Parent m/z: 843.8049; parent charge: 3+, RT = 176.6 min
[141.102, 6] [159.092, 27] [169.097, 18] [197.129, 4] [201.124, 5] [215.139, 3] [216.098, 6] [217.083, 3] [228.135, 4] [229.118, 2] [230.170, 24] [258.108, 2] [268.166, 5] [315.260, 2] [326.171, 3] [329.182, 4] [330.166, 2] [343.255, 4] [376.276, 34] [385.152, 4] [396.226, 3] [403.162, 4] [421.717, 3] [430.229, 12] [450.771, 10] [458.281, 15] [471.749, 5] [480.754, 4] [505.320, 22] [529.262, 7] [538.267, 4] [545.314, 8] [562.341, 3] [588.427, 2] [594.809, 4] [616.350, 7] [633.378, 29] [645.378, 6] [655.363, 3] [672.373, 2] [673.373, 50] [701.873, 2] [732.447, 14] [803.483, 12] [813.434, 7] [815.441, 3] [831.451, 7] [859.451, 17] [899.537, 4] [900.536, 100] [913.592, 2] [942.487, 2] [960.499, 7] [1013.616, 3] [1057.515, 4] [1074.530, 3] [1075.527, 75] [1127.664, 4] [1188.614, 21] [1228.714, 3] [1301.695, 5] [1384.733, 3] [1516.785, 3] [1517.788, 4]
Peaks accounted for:
141.102	internal PA-28
159.092	imm W
169.097	internal PA
197.129	internal LT-18
201.124	internal DL-28
215.139	internal LT
216.098	internal SQ
217.083	internal TD
228.135	internal NI
229.118	internal DL
230.170	whole tag
258.108	internal QE
268.166	internal PAV
315.260	a1
329.182	internal LTN
330.166	internal TDL
343.255	b1
376.276	y1
385.152	internal WTD-18
396.226	internal NIPA
403.162	internal WTD
450.771	y6^2
458.281	b2
505.320	y2
545.314	b3
616.350	y3-17
633.378	y3
645.378	a4
655.363	b4-18
673.373	b4
732.447	y4
803.483	y5
859.451	b5
900.536	y6
942.487	b6-18
960.499	b6
1013.616	y7
1057.515	b7-18
1075.527	b7
1127.664	y8
1188.614	b8
1228.714	y9
1301.695	b9
1384.733	b10-18
1516.785	b11
1517.788	b11 13C
Match: (tmt)-IDSQWTDLLTNIPAVQEK(tmt)
Conf.: 0.99
Other contenders: none close
Chemical formula: C108[13C]8H187N25[15N]2O35
Monoisotopic mass: 2528.3892 Da
Share of listed intensity explained: 88%
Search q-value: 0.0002

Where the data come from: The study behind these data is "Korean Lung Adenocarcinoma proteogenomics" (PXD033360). In terms of species, the sample is from Homo sapiens. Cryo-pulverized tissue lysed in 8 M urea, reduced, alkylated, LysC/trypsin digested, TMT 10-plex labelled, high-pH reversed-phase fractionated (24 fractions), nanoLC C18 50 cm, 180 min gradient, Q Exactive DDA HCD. Recorded for this sample: material: lung tissue; clinical group: never-smoker lung adenocarcinoma without EGFR or ALK alteration; extract: tryptic peptides, high-pH reversed-phase fraction, global proteome; fraction: 9. Proteins were subjected to digestion with trypsin. The peptide ions were fragmented by HCD; the mass spectrometer was Q Exactive.